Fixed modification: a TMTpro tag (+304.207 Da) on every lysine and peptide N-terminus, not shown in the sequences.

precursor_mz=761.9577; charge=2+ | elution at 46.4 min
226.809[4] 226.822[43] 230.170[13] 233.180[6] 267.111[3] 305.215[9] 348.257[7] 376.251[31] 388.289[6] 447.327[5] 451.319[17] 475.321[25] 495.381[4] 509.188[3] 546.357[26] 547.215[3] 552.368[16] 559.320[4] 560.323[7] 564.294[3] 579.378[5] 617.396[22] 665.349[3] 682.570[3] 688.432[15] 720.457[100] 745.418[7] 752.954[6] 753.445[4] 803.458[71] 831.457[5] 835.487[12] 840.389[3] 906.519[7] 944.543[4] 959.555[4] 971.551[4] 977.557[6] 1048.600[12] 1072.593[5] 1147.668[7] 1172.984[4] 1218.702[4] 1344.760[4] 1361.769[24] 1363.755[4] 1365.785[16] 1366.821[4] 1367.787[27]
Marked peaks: 305.215 is whole tag, 348.257 is a1, 376.251 is b1, 447.327 is a2, 451.319 is y1, 475.321 is b2, 546.357 is b3, 552.368 is y2, 617.396 is b4, 688.432 is b5, 720.457 is y4, 752.954 is precursor-H2O++, 753.445 is precursor-NH3++, 803.458 is b6, 835.487 is y5, 906.519 is y6, 959.555 is y7-H2O, 971.551 is b8, 977.557 is y7, 1048.600 is y8, 1072.593 is b9, 1147.668 is y9
Proposed sequence: AVAAADPATK (0.99)
Modified residues: only the fixed ones
Theoretical neutral mass: 1521.9012 Da
Share of listed intensity explained: 66%
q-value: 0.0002
Precursor neutral mass: 1521.901 Da
Residues the ladder does not order: P7-A8

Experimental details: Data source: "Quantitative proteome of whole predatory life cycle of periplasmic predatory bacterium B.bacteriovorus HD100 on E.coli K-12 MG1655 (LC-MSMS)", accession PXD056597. Sampled organism(s): Bdellovibrio bacteriovorus HD100. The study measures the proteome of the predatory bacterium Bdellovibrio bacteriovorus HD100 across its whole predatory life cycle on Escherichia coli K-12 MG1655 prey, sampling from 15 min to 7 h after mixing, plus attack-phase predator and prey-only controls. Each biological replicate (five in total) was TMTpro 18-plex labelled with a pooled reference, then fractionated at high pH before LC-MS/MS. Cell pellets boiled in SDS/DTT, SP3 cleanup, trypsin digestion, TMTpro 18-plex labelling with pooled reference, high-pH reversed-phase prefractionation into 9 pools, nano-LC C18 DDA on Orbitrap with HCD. Sample details: strain: HD100 and K-12 MG1655; material: cell pellet; genotype: wild type; medium: Ca/HEPES buffer. enzyme=trypsin. The instrument was Orbitrap Fusion Lumos.